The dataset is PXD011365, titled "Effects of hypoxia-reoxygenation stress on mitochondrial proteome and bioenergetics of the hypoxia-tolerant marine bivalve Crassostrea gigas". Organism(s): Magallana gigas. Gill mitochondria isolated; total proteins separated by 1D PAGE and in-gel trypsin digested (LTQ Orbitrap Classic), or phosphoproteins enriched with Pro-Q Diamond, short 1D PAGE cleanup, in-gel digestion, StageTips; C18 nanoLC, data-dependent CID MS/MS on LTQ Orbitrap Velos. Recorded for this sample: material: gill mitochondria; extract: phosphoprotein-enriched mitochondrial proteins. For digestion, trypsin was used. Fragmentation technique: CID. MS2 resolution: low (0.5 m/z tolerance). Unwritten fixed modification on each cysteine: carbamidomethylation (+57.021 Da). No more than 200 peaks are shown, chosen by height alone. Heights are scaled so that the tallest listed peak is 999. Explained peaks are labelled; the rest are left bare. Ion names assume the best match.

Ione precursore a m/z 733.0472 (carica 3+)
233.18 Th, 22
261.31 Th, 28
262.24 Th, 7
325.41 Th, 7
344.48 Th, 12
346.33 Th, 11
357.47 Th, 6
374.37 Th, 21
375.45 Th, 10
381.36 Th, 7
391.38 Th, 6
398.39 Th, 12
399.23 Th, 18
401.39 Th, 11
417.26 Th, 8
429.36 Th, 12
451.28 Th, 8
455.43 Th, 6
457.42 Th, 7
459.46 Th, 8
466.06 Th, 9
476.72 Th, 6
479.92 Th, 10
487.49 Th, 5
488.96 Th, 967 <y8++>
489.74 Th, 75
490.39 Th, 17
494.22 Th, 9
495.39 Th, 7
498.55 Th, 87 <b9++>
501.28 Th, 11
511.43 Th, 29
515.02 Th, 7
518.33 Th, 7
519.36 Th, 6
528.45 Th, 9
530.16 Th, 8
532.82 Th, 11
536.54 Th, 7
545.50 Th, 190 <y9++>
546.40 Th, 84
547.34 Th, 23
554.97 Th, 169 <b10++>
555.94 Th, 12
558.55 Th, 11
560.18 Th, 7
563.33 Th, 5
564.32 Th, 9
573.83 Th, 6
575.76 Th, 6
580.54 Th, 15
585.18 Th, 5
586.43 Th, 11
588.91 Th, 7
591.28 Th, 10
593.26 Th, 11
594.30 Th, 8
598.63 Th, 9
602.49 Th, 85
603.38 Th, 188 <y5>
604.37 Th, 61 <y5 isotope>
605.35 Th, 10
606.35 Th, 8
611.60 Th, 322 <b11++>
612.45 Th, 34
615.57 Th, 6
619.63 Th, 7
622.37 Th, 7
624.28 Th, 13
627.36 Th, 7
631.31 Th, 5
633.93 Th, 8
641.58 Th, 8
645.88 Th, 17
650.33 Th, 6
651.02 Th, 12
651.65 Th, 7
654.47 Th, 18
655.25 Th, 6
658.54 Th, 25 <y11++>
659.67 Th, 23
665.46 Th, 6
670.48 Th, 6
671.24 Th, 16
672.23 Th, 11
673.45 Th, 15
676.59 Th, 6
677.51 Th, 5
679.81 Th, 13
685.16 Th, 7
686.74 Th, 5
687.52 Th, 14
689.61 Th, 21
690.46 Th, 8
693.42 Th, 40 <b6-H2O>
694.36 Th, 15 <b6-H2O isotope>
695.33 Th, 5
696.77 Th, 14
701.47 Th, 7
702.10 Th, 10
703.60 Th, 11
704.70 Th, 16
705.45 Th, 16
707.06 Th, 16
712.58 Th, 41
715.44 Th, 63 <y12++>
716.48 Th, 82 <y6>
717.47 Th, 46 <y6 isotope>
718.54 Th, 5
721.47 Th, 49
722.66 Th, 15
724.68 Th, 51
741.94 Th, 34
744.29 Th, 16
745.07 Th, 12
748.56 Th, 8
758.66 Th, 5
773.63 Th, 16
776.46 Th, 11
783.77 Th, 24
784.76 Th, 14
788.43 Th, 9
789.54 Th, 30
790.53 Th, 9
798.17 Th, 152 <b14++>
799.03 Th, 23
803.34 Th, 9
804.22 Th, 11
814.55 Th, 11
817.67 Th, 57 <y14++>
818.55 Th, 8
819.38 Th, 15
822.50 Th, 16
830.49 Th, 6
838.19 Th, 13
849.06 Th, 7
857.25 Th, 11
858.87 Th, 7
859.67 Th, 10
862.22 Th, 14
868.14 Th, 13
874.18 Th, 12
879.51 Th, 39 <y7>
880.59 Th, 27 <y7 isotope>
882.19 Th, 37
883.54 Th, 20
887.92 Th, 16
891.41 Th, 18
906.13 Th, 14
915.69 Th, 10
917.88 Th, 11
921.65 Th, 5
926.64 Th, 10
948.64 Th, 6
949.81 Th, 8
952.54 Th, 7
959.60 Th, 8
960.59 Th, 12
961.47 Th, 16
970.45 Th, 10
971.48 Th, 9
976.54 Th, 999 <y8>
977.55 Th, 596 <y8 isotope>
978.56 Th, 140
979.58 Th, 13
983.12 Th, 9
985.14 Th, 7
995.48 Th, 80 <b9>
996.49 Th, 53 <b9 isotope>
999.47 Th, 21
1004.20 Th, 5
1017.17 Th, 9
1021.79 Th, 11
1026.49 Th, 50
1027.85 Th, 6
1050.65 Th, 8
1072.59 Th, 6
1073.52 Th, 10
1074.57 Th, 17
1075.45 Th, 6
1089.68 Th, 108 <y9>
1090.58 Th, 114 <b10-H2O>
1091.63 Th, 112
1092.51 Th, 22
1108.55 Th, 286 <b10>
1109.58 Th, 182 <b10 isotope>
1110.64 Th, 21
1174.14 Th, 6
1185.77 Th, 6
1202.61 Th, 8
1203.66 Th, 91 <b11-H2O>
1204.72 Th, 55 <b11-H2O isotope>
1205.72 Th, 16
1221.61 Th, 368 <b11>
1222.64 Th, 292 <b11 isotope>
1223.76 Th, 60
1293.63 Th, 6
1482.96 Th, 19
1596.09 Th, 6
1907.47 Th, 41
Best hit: EATDFFGNLLLPYIPDMLK (confident, 99%)
Formula: C104H157N21O29S
Theoretical neutral mass: 2196.1177 Da
Error: +1.0 ppm
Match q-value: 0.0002
Residues whose order the peaks leave open: E1-F5, F6-G7, P15-K19